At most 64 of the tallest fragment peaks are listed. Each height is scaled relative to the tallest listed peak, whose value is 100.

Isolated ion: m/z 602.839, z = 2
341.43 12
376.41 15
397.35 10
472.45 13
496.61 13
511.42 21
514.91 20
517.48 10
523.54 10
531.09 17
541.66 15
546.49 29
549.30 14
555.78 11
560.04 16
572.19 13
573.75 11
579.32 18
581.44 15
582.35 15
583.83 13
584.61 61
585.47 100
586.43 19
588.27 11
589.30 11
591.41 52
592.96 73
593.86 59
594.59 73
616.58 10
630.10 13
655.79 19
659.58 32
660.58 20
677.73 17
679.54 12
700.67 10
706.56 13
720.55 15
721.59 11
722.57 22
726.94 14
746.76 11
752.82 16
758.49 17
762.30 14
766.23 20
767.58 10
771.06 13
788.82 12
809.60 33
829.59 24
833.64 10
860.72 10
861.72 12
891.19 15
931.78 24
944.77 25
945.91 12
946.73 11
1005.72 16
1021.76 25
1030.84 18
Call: LFDAVSQVAVR
Estimated probability: 0.99
Alternative assignments: none
Modifications: none
Molecular formula: C54H89N15O16
Theoretical neutral mass: 1203.6612 Da
Explained intensity: 16%
Backbone bonds with an ion: 7 of 10
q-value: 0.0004
Neutral mass: 1203.663 Da
Order taken from the database: L1-F2, S6-V8
Fragment assignments:
659.58 y6
546.49 b5
944.77 y9
931.78 b9
829.59 y8
1030.84 b10
758.49 y7
376.41 b3
945.91 y9 isotope
860.72 b8

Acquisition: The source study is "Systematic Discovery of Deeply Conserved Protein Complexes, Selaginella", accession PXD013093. Taxonomy: Selaginella moellendorffii. Conditions of this sample: run type: fraction series; material: green tissue; extract: native protein extract, size exclusion chromatography; fraction: SEC fraction 03. Digestion enzyme: trypsin. The data come from Orbitrap Fusion Lumos. Fragments were measured at unit resolution, so match them within 0.5 m/z.